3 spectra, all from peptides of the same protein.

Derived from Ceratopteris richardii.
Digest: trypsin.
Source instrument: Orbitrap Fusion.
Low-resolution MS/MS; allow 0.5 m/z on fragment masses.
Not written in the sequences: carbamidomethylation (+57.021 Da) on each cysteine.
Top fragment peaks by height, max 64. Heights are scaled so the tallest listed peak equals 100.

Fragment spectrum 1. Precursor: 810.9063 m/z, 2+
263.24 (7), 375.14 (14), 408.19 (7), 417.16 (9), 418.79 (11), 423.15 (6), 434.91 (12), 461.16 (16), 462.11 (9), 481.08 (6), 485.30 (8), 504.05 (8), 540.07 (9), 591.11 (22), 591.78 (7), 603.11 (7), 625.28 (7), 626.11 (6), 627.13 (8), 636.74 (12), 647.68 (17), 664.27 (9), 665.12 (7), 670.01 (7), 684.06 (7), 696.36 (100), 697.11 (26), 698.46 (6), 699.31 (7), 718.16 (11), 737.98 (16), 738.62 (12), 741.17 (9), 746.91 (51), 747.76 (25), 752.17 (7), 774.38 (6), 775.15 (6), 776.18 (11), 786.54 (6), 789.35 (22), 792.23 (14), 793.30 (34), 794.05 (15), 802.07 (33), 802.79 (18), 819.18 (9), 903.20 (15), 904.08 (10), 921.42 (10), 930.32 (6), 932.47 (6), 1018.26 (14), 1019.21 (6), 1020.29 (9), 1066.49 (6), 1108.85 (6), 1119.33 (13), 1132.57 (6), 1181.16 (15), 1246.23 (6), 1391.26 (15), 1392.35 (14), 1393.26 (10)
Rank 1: KTPLYDYHVENGGK, probability 99%
Marked peaks: 375.14 [y4], 504.05 [y5], 903.20 [y8], 1181.16 [y10], 591.11 [y10^2], 647.68 [y11^2], 1391.26 [y12], 696.36 [y12^2], 746.91 [y13^2], 718.16 [b6], 1246.23 [b10], 423.15 [b4-NH3], 1018.26 [y9 or b8], 802.07 [p-H2O^2], 904.08 [y8 M+1], 1392.35 [y12 M+1]

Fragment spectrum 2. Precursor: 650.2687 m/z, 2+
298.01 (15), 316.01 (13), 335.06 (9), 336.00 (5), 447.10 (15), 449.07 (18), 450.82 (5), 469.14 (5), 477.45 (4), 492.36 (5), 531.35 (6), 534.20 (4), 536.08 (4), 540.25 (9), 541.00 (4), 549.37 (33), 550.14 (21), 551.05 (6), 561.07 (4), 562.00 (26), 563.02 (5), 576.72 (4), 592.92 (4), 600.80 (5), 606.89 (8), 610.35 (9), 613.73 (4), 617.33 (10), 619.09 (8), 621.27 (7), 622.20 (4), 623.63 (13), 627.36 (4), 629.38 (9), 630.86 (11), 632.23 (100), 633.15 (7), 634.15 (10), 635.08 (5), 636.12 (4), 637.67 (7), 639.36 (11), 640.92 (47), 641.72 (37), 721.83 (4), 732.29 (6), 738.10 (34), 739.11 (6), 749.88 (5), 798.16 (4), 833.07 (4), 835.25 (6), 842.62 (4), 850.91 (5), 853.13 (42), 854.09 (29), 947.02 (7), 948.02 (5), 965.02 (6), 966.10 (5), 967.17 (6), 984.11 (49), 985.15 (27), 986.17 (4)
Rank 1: DSIMDSTTNCR, probability 99%
Marked peaks: 335.06 [y2], 449.07 [y3], 550.14 [y4], 738.10 [y6], 853.13 [y7], 984.11 [y8], 549.37 [y9^2], 316.01 [b3], 447.10 [b4], 562.00 [b5], 634.15 [y5-NH3], 835.25 [y7-H2O], 540.25 [y9-H2O^2], 298.01 [b3-H2O], 640.92 [p-H2O^2], 551.05 [y4 M+1], 563.02 [b5 M+1], 635.08 [y5-NH3 M+1], 739.11 [y6 M+1], 854.09 [y7 M+1], 985.15 [y8 M+1]

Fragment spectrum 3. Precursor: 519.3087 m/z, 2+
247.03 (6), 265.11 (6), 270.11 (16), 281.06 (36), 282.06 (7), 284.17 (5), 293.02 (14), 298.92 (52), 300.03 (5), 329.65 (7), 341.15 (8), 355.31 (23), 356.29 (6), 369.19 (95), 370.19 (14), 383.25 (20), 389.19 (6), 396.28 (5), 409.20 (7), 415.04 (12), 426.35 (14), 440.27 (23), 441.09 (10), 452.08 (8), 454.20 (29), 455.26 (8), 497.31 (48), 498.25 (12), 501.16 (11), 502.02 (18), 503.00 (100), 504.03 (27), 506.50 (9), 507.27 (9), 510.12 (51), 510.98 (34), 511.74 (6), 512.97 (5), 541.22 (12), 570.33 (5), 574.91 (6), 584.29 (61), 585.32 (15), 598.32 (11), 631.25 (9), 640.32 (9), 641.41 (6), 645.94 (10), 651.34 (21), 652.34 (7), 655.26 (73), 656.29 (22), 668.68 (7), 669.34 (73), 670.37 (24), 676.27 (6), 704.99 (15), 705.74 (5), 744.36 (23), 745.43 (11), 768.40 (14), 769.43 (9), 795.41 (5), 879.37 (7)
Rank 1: VGLIASGAPPR, probability 99%
Marked peaks: 369.19 [y3], 440.27 [y4], 497.31 [y5], 584.29 [y6], 655.26 [y7], 768.40 [y8], 270.11 [b3], 383.25 [b4], 454.20 [b5], 541.22 [b6], 598.32 [b7], 669.34 [b8], 651.34 [b8-H2O], 355.31 [a4], 570.33 [a7], 510.12 [p-H2O^2], 370.19 [y3 M+1], 455.26 [b5 M+1], 498.25 [y5 M+1], 585.32 [y6 M+1], 656.29 [y7 M+1], 670.37 [b8 M+1]

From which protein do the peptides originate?
Aminomethyltransferase (KP509_22G062500, A0A8T2S6V1).

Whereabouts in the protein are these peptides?
KTPLYDYHVENGGK (47-60), DSIMDSTTNCR (75-85), VGLIASGAPPR (335-345).

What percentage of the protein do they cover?
9% coverage, from 36 of 420 residues.